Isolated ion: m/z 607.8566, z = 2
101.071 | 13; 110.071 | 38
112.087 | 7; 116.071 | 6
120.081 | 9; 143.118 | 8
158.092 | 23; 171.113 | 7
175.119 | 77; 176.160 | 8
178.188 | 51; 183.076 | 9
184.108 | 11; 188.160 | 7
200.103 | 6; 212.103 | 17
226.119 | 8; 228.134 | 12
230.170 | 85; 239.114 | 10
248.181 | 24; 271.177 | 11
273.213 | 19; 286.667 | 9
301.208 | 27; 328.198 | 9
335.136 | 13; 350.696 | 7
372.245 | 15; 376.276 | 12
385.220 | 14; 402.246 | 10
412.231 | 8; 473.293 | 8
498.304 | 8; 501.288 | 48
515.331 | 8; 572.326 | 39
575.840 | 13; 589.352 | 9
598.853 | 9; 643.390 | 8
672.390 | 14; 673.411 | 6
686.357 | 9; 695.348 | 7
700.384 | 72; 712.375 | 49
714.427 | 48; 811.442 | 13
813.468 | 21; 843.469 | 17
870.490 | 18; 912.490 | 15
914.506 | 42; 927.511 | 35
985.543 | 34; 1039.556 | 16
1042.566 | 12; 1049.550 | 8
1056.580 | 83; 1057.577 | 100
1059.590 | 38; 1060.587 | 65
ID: [TMT6plex]-AAEAQLGGLR
Estimated confidence: confident, 99%
Mods: a TMT 6/10/11-plex tag on the N-terminus
Molecular formula: C49[13C]4H92N15[15N]O16
Precursor mass error: +0.4 ppm
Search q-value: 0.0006
Ion assignments: 175.119 is y1; 402.246 is y4; 515.331 is y5; 643.390 is y6; 714.427 is y7; 843.469 is y8; 914.506 is y9; 301.208 is b1; 372.245 is b2; 501.288 is b3; 572.326 is b4; 700.384 is b5; 813.468 is b6; 870.490 is b7; 927.511 is b8; 158.092 is y1-NH3; 271.177 is y2-NH3; 328.198 is y3-NH3; 385.220 is y4-NH3; 498.304 is y5-NH3; 273.213 is a1; 473.293 is a3; 672.390 is a5; 598.853 is parent-H2O 2+; 228.134 is internal-LGG; 101.071 is immonium Q; 112.087 is immonium R-NH3; 230.170 is intact tag

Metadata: Derived from Homo sapiens. The proteins were cleaved with trypsin. Fragmentation by HCD; spectra measured on Q Exactive.